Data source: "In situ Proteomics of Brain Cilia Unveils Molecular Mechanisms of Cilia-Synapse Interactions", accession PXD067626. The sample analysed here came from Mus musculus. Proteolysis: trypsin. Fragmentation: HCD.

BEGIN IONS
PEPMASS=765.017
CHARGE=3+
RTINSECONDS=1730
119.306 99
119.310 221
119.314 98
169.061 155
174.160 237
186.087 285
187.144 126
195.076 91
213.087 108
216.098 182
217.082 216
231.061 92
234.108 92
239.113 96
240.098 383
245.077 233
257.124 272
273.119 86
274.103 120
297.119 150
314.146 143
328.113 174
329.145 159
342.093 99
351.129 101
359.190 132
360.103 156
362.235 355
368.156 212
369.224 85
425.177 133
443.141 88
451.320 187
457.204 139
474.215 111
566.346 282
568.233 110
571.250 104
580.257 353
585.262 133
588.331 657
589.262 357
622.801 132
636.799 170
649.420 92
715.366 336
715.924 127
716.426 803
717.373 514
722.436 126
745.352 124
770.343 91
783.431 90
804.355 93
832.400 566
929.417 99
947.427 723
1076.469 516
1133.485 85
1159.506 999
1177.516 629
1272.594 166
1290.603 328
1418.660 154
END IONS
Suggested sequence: (tmtpro)-GPEEDDETIQAEQQQGQS - 0.99
Bonds covered: 10 of 17; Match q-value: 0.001; Protein match: Evolutionarily conserved signaling intermediate in Toll pathway, mitochondrial (Ecsit, Q9QZH6)
Matched peaks: 186.087 internal QG | 216.098 y_2-H2O | 217.082 y_2-NH3 | 231.061 internal DD | 234.108 y_2 | 245.077 internal ED | 257.124 internal QQ | 273.119 y_3-H2O | 274.103 y_3-NH3 | 314.146 internal QQG | 329.145 internal QAE | 342.093 internal EDD-H2O | 360.103 internal EDD | 362.235 b_1 | 457.204 internal QAEQ | 588.331 b_3 | 717.373 b_4 | 832.400 b_5 | 929.417 b_6-H2O | 947.427 b_6 | 1076.469 b_7 | 1159.506 b_8-H2O | 1177.516 b_8 | 1272.594 b_9-H2O | 1290.603 b_9 | 1418.660 b_10